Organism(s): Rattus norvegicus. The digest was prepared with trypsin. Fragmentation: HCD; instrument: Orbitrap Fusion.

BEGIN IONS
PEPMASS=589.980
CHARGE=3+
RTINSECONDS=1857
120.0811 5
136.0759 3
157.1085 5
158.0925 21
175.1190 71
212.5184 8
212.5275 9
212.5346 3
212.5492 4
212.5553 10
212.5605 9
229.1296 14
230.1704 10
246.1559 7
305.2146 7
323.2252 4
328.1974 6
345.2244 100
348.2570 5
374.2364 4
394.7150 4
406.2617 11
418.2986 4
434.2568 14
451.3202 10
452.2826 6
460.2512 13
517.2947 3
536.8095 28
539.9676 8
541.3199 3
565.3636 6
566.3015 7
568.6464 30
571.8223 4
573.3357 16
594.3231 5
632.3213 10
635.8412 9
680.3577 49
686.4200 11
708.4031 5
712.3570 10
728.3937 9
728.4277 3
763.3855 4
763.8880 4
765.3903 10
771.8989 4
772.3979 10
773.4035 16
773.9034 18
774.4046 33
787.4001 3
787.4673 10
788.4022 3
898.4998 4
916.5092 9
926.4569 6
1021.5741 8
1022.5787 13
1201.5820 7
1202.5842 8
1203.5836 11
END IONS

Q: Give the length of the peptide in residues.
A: 12 amino acid residues.

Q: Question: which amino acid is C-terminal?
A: R (arginine).

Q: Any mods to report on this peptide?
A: Yes, namely a TMTpro tag on the N-terminus and oxidation on M2.

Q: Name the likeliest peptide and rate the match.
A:
* (+304.21)-EM(+15.99)DRETLIDVAR | 99%

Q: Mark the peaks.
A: 157.1085 (y1-H2O) | 158.0925 (y1-NH3) | 175.1190 (y1) | 229.1296 (y2-NH3) | 246.1559 (y2) | 305.2146 (intact tag) | 328.1974 (y3-NH3) | 345.2244 (y3) | 406.2617 (a1) | 434.2568 (b1) | 460.2512 (y4) | 517.2947 (b2-CH4SO) | 536.8095 (y9(2+)) | 568.6464 (p-CH4SO(3+)) | 573.3357 (y5) | 594.3231 (y10(2+)) | 632.3213 (b3-CH4SO) | 686.4200 (y6) | 712.3570 (b9(2+)) | 787.4673 (y7) | 788.4022 (b11-H2O(2+)) | 898.4998 (y8-H2O) | 916.5092 (y8)

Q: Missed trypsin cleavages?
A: Uncut after R4; total 1.